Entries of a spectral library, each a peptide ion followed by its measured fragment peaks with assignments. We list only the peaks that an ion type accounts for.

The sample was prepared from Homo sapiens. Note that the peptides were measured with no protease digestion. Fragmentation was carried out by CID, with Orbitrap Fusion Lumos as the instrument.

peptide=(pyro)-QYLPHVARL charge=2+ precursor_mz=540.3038
[298.187,22] y5 2+
[346.713,100] y6 2+
[359.239,50] y3
[458.307,51] y4
[474.752,20] b8 2+
[595.367,24] y5
[622.295,23] b5
[692.420,70] y6
[721.365,17] b6
Match confidence: confident

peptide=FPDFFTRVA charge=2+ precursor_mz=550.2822
[217.133,14] a2
[245.128,11] b2
[345.223,12] y3
[360.155,31] b3
[446.272,41] y4
[456.223,25] b7 2+
[479.229,15] a4
[505.758,62] b8 2+
[507.223,19] b4
[593.340,91] y5
[654.294,8] b5
[740.409,51] y6
[855.437,100] y7
[911.438,14] b7
[952.491,20] y8
Match confidence: confident

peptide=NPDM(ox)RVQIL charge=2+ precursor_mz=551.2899
[245.186,12] y2
[309.119,8] b3-H2O
[310.103,3] b3-NH3
[355.234,3] y3-H2O
[420.687,6] b7-NH3 2+
[429.199,31] b7 2+
[476.735,19] b8-H2O 2+
[477.232,77] b8-NH3 2+
[485.742,100] b8 2+
[494.267,39] y8 2+
[628.415,3] y5
[729.333,16] b6
[743.350,5] internal PDM(ox)RVQ
[775.449,36] y6
[840.367,9] b7-NH3
[857.394,43] b7
[890.473,10] y7
[953.448,7] b8-NH3
Match confidence: confident

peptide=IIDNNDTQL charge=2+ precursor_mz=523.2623
[199.180,3] a2
[212.102,3] internal TQ-H2O
[227.175,2] b2
[230.112,3] internal TQ
[242.149,9] y2-H2O
[243.133,10] y2-NH3
[260.160,11] y2
[342.201,7] b3
[344.180,2] y3-NH3
[361.208,17] y3
[456.242,3] b4
[476.233,10] y4
[570.286,20] b5
[590.277,2] y5
[685.315,39] b6
[704.318,8] y6
[768.350,3] b7-H2O
[769.340,7] b7-NH3
[786.361,19] b7
[801.336,11] y7-H2O
[802.325,4] y7-NH3
[819.347,4] y7
[896.409,12] b8-H2O
[897.394,45] b8-NH3
[914.420,100] b8
Match confidence: confident